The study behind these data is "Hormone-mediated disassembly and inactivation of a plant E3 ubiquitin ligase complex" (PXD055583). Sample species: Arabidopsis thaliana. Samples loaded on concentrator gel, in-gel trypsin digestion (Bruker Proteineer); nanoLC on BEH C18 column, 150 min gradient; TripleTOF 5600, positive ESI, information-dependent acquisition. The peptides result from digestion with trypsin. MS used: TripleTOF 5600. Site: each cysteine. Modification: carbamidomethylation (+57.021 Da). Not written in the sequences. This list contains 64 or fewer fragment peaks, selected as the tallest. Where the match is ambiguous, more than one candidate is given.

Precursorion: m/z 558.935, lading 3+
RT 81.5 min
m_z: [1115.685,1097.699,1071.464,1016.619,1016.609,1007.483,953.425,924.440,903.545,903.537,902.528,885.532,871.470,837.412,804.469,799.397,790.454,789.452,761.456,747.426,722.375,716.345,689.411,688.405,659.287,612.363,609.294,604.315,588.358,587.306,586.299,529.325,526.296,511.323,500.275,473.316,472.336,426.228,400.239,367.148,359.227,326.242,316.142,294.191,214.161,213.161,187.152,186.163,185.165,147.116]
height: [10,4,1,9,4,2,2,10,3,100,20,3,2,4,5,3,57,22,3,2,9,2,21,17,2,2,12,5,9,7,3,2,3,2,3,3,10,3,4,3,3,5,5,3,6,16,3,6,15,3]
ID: QITNFM[+15.9949]SDIADEFK - strong, 90%
PTMs: oxidation on M6
Calculated monoisotopic mass: 1673.7607 Da
Backbone bonds with an ion: 6 of 13
Protein: Coatomer subunit gamma (At4g34450, Q0WW26)
Species: Arabidopsis thaliana
Measured neutral mass: 1673.783 Da
Assignments: 609.294: y5+, 924.440: y8+, 722.375: y6+, 214.161: a2+, 604.315: b5+, 837.412: y7+, 147.116: y1+, 586.299: b5-H2O+, 953.425: b8+, 1007.483: y9-CH4SO+, 1071.464: y9+